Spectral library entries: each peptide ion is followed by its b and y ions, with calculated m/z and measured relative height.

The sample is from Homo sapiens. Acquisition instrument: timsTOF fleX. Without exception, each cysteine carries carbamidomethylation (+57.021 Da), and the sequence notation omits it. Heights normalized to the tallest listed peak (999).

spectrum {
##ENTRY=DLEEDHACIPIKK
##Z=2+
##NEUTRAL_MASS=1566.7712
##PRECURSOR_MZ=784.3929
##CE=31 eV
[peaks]
1339.667  187 "y11"; 1210.625  562 "y10"; 1083.441  458 "b9"; 970.357  999 "b8"; 829.496  812 "y7"
485.345  541 "y4"
}

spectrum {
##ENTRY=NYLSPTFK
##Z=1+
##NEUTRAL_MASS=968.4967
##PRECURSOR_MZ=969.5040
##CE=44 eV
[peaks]
823.398  514 "b7"; 692.398  467 "y6"; 676.330  541 "b6"; 579.314  999 "y5"; 492.282  551 "y4"
395.229  448 "y3"
}

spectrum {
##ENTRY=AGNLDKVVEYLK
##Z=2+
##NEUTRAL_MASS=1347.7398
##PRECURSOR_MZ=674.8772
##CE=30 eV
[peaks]
1089.557  999 "b10"; 993.562  333 "y8"; 926.494  528 "b9"; 797.452  471 "b8"; 552.303  586 "y4"
423.260  459 "y3"
}

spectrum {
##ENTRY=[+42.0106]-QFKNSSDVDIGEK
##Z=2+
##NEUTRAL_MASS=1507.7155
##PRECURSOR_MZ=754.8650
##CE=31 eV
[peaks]
1063.490  495 "y10"; 949.447  999 "y9"; 862.415  708 "y8"; 647.315  562 "b5"; 560.283  116 "b4"
276.155  718 "y2"
}

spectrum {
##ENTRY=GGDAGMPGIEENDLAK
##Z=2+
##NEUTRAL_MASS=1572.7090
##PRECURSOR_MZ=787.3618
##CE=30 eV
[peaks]
1085.547  178 "y10"; 818.389  459 "y7"; 689.346  621 "y6"; 489.176  281 "b6"; 358.136  999 "b5"
}

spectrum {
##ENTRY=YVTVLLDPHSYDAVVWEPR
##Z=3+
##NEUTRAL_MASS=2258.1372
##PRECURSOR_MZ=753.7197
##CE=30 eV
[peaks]
999.010  418 "y17++"; 971.495  325 "y8"; 898.952  999 "y15++"; 842.410  651 "y14++"; 728.354  805 "y12++"
689.423  341 "b6"; 463.255  318 "b4"; 364.187  201 "b3"
}

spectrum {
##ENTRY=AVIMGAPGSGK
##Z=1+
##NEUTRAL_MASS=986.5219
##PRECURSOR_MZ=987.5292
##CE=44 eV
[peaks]
841.424  514 "b10"; 817.424  999 "y9"; 784.402  588 "b9"; 704.340  808 "y8"; 640.349  646 "b7"
573.299  999 "y7"; 543.296  309 "b6"; 516.278  426 "y6"; 472.259  808 "b5"; 445.241  925 "y5"
348.188  720 "y4"
}

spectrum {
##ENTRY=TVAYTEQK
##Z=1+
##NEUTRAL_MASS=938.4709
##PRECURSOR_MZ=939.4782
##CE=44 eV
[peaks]
793.373  605 "b7"; 739.362  746 "y6"; 668.325  718 "y5"; 665.314  718 "b6"; 505.262  999 "y4"
404.214  619 "y3"; 275.171  929 "y2"
}

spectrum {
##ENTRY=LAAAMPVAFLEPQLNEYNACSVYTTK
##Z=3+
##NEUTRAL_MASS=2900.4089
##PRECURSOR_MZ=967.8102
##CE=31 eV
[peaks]
1335.589  312 "y11"; 1222.594  283 "y21++"; 1206.546  460 "y10"; 1114.597  467 "b11"; 1089.015  673 "y18++"
1043.483  460 "y9"; 1015.480  609 "y17++"; 985.554  418 "b10"; 958.938  482 "y16++"; 929.440  581 "y8"
894.417  460 "y15++"; 872.470  78 "b9"; 858.403  397 "y7"; 725.401  546 "b8"; 698.372  361 "y6"
668.298  999 "y11++"; 611.340  397 "y5"; 603.777  524 "y10++"; 512.271  531 "y4"; 458.243  517 "b5"
349.208  446 "y3"; 327.203  425 "b4"; 248.160  510 "y2"
}

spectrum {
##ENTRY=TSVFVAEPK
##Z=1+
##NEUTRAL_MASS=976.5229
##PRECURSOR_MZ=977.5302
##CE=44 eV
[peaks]
876.483  641 "y8"; 789.451  634 "y7"; 734.372  723 "b7"; 690.382  471 "y6"; 605.329  536 "b6"
543.314  309 "y5"; 534.292  512 "b5"; 444.245  414 "y4"; 435.224  439 "b4"; 244.166  999 "y2"
}